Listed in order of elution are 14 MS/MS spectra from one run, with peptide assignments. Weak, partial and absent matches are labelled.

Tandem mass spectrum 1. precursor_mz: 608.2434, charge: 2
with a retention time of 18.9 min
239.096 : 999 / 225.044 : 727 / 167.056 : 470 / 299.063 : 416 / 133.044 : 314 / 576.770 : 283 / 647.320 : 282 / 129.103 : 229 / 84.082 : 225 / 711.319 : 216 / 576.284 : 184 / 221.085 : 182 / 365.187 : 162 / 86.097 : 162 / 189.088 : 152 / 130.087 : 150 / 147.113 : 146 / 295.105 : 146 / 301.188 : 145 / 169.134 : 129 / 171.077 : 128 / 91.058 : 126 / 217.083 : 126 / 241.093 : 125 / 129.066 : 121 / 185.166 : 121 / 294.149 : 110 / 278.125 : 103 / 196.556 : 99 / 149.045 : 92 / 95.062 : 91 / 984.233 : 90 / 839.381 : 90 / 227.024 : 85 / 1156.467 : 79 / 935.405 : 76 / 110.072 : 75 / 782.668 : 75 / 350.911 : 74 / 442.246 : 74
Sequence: TDC(+57.02)QSC(+57.02)VAM(+15.99)K (fairly high, 90%)
PTMs: carbamidomethylation on C3, carbamidomethylation on C6 and oxidation on M9
Calculated mass: 1214.4730 Da
Matched intensity: 32%
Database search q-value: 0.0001
Protein match: Plexin b2a, tandem duplicate 1 (PLXNB2, A0A671Y1Q8)
Order taken from the database: T1-D2, S5-V7
What each peak is: 84.082 is imm K-NH3, 129.103 is y(1)-H2O, 130.087 is y(1)-NH3, 133.044 is imm C(cam), 147.113 is y(1), 189.088 is a(2), 217.083 is b(2), 294.149 is y(2), 301.188 is y(3)-CH4SO, 365.187 is y(3), 647.320 is y(6)-CH4SO, 711.319 is y(6), 839.381 is y(7), 935.405 is y(8)-CH4SO

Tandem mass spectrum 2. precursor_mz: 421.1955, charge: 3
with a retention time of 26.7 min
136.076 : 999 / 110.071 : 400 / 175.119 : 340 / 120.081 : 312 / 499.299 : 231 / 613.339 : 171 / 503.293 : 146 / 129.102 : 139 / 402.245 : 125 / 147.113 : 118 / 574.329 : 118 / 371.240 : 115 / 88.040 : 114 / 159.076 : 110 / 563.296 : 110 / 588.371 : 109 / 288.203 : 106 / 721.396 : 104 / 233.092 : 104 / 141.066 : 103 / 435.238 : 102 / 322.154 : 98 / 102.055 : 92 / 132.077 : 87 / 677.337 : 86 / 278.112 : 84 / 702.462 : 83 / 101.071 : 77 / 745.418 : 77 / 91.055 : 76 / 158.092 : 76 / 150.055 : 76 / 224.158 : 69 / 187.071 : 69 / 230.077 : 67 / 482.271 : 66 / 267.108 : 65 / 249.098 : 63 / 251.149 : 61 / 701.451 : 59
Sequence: NC(+57.02)EHFATNLR (high, 99%)
PTMs: carbamidomethylation on C2
Calculated mass: 1260.5670 Da
Matched intensity: 32%
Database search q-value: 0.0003
Protein match: Phospholipase A and acyltransferase 4-like (LOC115569081, A0A671WSW4)
Order taken from the database: N1-H4
What each peak is: 102.055 is imm E, 110.071 is imm H, 120.081 is imm F, 158.092 is y(1)-NH3, 175.119 is y(1), 288.203 is y(2), 402.245 is y(3), 503.293 is y(4), 574.329 is y(5), 721.396 is y(6)

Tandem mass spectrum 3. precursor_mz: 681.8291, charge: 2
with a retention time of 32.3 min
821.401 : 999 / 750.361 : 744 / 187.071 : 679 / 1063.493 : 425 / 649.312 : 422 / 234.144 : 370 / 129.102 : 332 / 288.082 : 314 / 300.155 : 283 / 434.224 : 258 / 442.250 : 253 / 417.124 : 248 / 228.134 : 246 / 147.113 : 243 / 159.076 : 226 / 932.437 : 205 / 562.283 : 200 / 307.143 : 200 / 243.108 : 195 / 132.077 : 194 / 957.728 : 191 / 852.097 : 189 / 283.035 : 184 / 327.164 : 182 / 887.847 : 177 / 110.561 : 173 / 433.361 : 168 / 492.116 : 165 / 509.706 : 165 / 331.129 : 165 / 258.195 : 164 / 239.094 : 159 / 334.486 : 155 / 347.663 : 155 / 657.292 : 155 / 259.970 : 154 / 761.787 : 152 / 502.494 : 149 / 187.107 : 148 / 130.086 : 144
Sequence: DALNQATSQAESK (high, 99%)
PTMs: none
Calculated mass: 1361.6423 Da
Matched intensity: 58%
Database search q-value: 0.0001
Protein match: Ribosome binding protein 1a (RRBP1, A0A671YV38)
Order taken from the database: D1-A2, N4-Q5, A10-E11
What each peak is: 129.102 is y(1)-H2O, 130.086 is y(1)-NH3, 147.113 is y(1), 159.076 is a(2), 187.071 is b(2), 228.134 is int. LN, 234.144 is y(2), 243.108 is int. NQ, 300.155 is b(3), 434.224 is y(4), 562.283 is y(5), 649.312 is y(6), 750.361 is y(7), 821.401 is y(8), 932.437 is y(9)-NH3, 1063.493 is y(10)

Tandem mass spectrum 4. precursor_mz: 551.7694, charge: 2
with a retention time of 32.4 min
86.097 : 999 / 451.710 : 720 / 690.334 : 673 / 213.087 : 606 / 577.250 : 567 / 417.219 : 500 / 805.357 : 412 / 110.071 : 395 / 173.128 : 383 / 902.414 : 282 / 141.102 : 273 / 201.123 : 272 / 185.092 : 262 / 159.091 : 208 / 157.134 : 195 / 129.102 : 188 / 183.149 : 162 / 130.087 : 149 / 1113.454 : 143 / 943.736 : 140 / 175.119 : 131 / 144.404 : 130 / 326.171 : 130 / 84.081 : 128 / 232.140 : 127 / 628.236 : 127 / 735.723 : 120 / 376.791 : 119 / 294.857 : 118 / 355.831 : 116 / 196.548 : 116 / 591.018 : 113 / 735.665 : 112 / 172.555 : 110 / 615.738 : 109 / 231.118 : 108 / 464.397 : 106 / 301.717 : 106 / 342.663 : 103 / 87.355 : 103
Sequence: ISPDLC(+57.02)GQGR (high, 99%)
PTMs: carbamidomethylation on C6
Calculated mass: 1101.5237 Da
Matched intensity: 62%
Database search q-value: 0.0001
Protein match: Fibrillin-1 (FBN1, A0A671W8Z4)
Order taken from the database: I1-S2, G7-Q8
What each peak is: 86.097 is imm L/I, 173.128 is a(2), 175.119 is y(1), 185.092 is int. SP, 201.123 is b(2), 213.087 is int. PD, 232.140 is y(2), 326.171 is int. PDL, 417.219 is y(4), 451.710 is y(8)²⁺, 577.250 is y(5), 690.334 is y(6), 805.357 is y(7), 902.414 is y(8)

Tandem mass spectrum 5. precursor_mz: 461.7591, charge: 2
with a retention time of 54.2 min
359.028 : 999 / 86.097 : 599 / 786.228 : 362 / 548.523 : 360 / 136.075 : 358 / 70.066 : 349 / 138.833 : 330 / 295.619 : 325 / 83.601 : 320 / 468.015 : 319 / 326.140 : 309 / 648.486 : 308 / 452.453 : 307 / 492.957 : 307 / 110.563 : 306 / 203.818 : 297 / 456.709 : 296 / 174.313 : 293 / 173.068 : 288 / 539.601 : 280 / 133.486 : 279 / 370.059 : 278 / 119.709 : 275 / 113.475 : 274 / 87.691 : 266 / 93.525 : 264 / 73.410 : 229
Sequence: SHTHSLLK (low, 60%) / other (low, 40%)
What each peak is: 86.097 is imm L/I, 326.140 is b(3)

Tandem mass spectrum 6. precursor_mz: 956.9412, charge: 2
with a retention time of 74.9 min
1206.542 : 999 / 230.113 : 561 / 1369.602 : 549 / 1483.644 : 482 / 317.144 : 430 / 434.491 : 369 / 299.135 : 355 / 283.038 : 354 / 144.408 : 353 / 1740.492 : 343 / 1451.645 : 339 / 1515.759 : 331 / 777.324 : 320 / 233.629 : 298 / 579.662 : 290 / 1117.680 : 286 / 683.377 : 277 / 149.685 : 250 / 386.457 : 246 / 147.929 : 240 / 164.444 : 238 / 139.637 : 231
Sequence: TQSLNYGC(+57.02)IVENEETR (fairly high, 90%)
PTMs: carbamidomethylation on C8
Calculated mass: 1911.8633 Da
Matched intensity: 41%
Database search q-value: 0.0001
Protein match: GDP-mannose pyrophosphorylase Aa (GMPPA, A0A671XDT0)
Order taken from the database: T1-Q2, G7-R16
What each peak is: 230.113 is b(2), 299.135 is b(3)-H2O, 317.144 is b(3), 1206.542 is y(10), 1369.602 is y(11), 1483.644 is y(12)

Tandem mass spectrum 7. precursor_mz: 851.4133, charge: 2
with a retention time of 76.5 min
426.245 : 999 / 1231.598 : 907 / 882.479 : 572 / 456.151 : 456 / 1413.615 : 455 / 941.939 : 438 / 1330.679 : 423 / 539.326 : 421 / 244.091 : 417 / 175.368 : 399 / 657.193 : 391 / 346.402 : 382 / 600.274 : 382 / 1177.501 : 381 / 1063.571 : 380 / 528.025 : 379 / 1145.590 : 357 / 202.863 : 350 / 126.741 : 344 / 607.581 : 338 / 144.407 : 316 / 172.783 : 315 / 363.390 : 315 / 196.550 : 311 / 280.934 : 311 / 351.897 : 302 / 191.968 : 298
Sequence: AGDQVSDFSQQLPGPR (fairly high, 90%)
PTMs: none
Calculated mass: 1700.8118 Da
Matched intensity: 37%
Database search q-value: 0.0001
Protein match: selenide, water dikinase (SEPHS2, A0A671TV49)
Order taken from the database: A1-D3, S6-F8, S9-Q11, P13-R16
What each peak is: 244.091 is b(3), 426.245 is y(4), 539.326 is y(5), 882.479 is y(8), 1231.598 is y(11), 1330.679 is y(12), 1413.615 is b(14)-NH3

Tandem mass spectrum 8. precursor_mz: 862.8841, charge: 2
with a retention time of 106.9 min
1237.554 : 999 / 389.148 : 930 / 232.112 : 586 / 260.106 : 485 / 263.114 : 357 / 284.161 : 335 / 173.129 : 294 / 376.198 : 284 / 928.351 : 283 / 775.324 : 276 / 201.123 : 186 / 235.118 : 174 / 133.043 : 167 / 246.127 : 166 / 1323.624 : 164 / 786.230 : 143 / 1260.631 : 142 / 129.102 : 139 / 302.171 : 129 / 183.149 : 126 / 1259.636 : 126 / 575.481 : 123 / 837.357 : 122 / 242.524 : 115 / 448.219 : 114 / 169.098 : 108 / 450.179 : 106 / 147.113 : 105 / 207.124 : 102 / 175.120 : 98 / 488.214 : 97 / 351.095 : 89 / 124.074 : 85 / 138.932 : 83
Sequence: C(+57.02)VEVPIVSFEDC(+57.02)DR (fairly high, 90%)
PTMs: carbamidomethylation on C1 and carbamidomethylation on C12
Calculated mass: 1723.7546 Da
Matched intensity: 48%
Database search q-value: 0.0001
Protein match: trypsin (LOC115566650, A0A671WIX1)
Order taken from the database: C1-V2, P5-V7, S8-D11, C12-D13
What each peak is: 133.043 is a(1), 175.120 is y(1), 232.112 is a(2), 260.106 is b(2), 389.148 is b(3), 450.179 is y(3), 488.214 is b(4), 928.351 is y(7), 1237.554 is y(10)

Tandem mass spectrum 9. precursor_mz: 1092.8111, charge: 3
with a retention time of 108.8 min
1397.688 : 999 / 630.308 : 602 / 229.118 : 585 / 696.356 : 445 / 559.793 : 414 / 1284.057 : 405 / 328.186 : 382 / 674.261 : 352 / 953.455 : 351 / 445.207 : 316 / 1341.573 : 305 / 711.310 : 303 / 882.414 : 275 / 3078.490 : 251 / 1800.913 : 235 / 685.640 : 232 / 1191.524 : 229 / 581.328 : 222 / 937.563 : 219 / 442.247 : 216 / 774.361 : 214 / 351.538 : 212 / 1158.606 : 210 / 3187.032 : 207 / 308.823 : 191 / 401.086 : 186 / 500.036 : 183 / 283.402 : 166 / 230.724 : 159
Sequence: VEVMHDGQWGTVC(+57.02)DDEWDLRDAEVVC(+57.02)R (low, 60%) / other (low, 40%)
What each peak is: 229.118 is b(2), 328.186 is b(3), 711.310 is b(6), 774.361 is y(12)²⁺

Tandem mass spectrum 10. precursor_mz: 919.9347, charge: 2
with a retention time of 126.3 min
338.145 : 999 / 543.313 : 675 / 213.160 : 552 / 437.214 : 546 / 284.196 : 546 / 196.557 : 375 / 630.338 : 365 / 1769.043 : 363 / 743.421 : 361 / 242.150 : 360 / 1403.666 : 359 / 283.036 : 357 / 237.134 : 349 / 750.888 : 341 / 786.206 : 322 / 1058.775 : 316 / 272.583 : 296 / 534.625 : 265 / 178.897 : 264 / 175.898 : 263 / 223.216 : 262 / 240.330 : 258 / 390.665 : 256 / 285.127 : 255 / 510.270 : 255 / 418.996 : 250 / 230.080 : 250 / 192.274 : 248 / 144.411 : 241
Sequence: AEHVTAVDFMESFVEK (low, 60%) / other (low, 40%)
What each peak is: 338.145 is b(3), 437.214 is b(4)

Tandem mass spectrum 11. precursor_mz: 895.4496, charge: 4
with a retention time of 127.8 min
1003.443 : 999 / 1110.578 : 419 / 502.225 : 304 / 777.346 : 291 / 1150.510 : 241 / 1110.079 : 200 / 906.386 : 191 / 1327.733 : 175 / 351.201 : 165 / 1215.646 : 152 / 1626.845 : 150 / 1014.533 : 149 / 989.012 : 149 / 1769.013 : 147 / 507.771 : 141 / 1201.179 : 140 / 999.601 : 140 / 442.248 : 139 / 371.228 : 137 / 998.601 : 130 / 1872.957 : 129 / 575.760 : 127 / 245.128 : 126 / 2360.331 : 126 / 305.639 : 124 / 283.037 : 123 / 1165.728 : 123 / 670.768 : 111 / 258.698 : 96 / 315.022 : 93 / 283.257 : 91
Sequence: GIYLRDPAQILSPSDHGVGIEPIFPENTGNSER (fairly high, 90%)
PTMs: none
Calculated mass: 3577.7801 Da
Matched intensity: 63%
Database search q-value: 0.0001
Protein match: Tripeptidyl-peptidase 2 (TPP2, A0A671TKE1)
Order taken from the database: G1-Q9, I10-S12, P13-D15, H16-G19, I20-E21, P22-I23, N27-R33
What each peak is: 245.128 is int. FP, 502.225 is y(9)²⁺, 507.771 is b(9)²⁺, 575.760 is y(10)²⁺, 777.346 is y(7), 906.386 is y(8), 989.012 is b(19)²⁺, 1003.443 is y(9), 1014.533 is b(9), 1110.079 is b(21)²⁺, 1110.578 is b(21)²⁺ iso1, 1150.510 is y(10), 1327.733 is b(12), 1626.845 is b(15)

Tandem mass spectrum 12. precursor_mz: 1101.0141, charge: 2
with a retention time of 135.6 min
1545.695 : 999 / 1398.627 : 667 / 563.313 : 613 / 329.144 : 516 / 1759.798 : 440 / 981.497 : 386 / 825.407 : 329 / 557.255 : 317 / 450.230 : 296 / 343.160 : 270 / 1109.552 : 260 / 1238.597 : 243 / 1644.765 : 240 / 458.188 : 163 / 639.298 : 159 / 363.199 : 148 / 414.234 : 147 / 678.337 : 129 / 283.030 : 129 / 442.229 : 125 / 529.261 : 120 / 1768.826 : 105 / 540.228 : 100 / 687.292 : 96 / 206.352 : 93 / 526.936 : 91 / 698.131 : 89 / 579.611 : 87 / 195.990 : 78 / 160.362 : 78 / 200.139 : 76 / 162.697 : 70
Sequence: VDNIDVFC(+57.02)EQGVFDLSSTR (high, 99%)
PTMs: carbamidomethylation on C8
Calculated mass: 2200.0106 Da
Matched intensity: 87%
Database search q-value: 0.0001
Protein match: Probable imidazolonepropionase (AMDHD1, A0A671WWB4)
Order taken from the database: V1-N3, G11-V12, S17-R19
What each peak is: 329.144 is b(3), 343.160 is int. DNI, 363.199 is y(3), 414.234 is a(4), 442.229 is b(4), 450.230 is y(4), 458.188 is int. DNID, 529.261 is a(5), 540.228 is b(5)-NH3, 557.255 is b(5), 563.313 is y(5), 639.298 is b(6)-NH3, 678.337 is y(6), 825.407 is y(7), 981.497 is y(9), 1109.552 is y(10), 1238.597 is y(11), 1398.627 is y(12), 1545.695 is y(13), 1644.765 is y(14), 1759.798 is y(15)

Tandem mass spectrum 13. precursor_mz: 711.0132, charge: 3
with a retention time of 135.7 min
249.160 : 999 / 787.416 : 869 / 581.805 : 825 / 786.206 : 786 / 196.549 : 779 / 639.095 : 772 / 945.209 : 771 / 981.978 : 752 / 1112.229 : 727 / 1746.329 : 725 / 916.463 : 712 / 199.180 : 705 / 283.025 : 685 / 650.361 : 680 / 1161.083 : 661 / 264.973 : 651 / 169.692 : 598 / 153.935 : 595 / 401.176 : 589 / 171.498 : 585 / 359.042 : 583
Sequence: LYGEQSYQFVEHFLGGTR (low, 60%) / other (low, 40%)
What each peak is: 249.160 is a(2), 581.805 is y(10)²⁺, 650.361 is y(6), 787.416 is y(7), 916.463 is y(8)

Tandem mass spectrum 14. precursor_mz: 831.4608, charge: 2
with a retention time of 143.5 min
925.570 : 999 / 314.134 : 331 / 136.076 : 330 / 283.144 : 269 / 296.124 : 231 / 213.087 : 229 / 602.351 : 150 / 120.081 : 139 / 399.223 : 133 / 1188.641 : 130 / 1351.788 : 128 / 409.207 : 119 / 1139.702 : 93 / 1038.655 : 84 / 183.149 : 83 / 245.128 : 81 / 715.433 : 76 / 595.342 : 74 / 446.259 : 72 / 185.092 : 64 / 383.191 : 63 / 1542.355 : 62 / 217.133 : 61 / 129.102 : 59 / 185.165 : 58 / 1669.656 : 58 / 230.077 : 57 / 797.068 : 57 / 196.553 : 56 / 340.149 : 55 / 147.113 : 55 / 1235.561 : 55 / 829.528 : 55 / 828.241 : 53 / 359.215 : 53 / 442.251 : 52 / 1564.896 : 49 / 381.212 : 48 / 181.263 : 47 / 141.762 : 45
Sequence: YFPDTIPLIGVDALK (high, 99%)
PTMs: none
Calculated mass: 1660.9076 Da
Matched intensity: 74%
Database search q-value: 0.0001
Protein match: Kynurenine 3-monooxygenase (KMO, A0A671TTI4)
Order taken from the database: Y1-F2, P3-D4, P7-L8, G10-V11, D12-L14
What each peak is: 120.081 is imm F, 129.102 is y(1)-H2O, 136.076 is imm Y, 147.113 is y(1), 185.092 is int. PD-CO, 213.087 is int. PD, 217.133 is int. FP-CO, 245.128 is int. FP, 283.144 is a(2), 296.124 is int. PDT-H2O, 314.134 is int. PDT, 399.223 is int. VDAL, 446.259 is y(4), 595.342 is int. PLIGVD, 602.351 is y(6), 715.433 is y(7), 925.570 is y(9), 1038.655 is y(10), 1139.702 is y(11), 1351.788 is y(13)

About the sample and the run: Biological source: Sparus aurata. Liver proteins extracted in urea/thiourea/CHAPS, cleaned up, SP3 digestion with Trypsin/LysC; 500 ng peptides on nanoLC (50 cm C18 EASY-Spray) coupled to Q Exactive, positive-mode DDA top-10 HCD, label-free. Conditions of this sample: material: liver; trial: net handling; time: 45 days. Enzyme used for proteolysis: trypsin. Tandem mass spectra were obtained on Q Exactive.